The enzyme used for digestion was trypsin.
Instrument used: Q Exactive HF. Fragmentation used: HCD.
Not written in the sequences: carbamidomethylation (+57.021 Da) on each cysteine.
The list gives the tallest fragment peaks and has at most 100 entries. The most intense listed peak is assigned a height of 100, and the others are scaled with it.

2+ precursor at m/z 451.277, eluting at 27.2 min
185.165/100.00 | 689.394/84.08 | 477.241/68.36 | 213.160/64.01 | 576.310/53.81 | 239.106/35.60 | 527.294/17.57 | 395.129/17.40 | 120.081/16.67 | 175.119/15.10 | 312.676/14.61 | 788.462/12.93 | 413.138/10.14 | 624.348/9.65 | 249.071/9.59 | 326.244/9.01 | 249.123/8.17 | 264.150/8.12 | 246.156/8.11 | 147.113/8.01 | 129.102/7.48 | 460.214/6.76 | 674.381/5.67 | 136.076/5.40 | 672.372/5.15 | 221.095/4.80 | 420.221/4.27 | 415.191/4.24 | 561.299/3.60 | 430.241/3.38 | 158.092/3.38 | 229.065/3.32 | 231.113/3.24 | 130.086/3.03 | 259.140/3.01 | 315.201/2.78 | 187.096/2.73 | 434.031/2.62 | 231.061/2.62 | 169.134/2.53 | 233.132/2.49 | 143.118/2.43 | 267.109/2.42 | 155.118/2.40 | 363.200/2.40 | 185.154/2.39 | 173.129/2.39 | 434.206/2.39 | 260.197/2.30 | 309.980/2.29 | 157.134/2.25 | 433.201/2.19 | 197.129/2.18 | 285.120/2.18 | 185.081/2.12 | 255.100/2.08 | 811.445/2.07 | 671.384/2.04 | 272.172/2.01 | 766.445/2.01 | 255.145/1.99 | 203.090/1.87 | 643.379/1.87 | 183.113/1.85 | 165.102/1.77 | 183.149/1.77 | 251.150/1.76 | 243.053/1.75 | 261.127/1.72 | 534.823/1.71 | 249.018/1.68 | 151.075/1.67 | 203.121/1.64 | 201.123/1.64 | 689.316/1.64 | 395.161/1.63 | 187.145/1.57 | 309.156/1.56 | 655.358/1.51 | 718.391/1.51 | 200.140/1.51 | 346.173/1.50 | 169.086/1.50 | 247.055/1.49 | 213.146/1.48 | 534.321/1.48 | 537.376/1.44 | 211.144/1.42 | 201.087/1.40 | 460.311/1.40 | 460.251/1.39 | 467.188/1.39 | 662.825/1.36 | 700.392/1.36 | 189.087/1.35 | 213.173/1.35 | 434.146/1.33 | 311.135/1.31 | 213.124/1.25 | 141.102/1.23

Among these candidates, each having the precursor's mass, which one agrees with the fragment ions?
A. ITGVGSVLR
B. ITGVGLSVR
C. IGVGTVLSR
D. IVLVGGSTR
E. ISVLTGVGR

Candidate D, IVLVGGSTR. Count of matched b and y ions: 2 for A, 2 for B, 2 for C, 9 for D and 3 for E.

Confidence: 0.85
Not ruled out: LVLVGGSTR [0.15]
Peak annotations (best match):
158.092	y1-NH3
175.119	y1
185.165	a2
189.087	int ST
213.160	b2
259.140	y2-NH3
326.244	b3
346.173	y3-NH3
363.200	y3
420.221	y4
460.214	y5-NH3
477.241	y5
576.310	y6
671.384	y7-H2O
672.372	y7-NH3
689.394	y7
788.462	y8